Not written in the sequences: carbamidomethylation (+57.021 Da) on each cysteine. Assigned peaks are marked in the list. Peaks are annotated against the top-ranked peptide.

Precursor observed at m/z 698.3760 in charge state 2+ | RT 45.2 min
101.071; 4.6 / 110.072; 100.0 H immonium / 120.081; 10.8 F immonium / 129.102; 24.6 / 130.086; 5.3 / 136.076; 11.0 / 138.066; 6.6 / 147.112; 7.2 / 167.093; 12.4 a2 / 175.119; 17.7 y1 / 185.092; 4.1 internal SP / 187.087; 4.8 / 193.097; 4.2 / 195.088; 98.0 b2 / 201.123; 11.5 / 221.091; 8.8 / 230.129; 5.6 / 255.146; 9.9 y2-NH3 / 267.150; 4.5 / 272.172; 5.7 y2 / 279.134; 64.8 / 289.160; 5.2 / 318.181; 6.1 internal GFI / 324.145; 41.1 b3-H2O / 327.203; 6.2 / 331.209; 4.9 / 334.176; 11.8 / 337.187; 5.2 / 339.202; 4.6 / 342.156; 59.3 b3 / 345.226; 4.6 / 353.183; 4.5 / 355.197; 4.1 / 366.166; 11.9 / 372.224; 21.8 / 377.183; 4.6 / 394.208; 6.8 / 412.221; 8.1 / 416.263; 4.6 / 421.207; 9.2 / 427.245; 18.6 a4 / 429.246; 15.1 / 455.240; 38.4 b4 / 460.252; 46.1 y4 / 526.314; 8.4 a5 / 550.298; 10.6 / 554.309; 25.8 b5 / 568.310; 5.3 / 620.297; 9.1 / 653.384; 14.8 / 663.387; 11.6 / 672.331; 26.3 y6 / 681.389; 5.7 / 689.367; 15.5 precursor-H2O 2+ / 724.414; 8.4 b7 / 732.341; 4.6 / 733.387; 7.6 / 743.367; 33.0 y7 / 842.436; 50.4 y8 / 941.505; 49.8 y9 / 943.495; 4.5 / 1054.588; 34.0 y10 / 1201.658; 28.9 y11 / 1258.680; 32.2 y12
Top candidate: HGFIVVAPDTSPR - 99%
Formula: C63H98N18O18 | Monoisotopic mass: 1394.7306 Da | Precursor error: +4.9 ppm | Cleavages seen: 10 of 12 | Species: Myxococcus xanthus | Observed mass: 1394.737 Da | Order not shown by the fragments: P8-D9, T10-S11

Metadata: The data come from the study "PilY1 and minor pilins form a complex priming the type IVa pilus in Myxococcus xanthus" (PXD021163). The analysed material came from Myxococcus xanthus DK 1622. The sample: strain: DK1622 derivative. The digestion used trypsin. MS instrument: Q Exactive.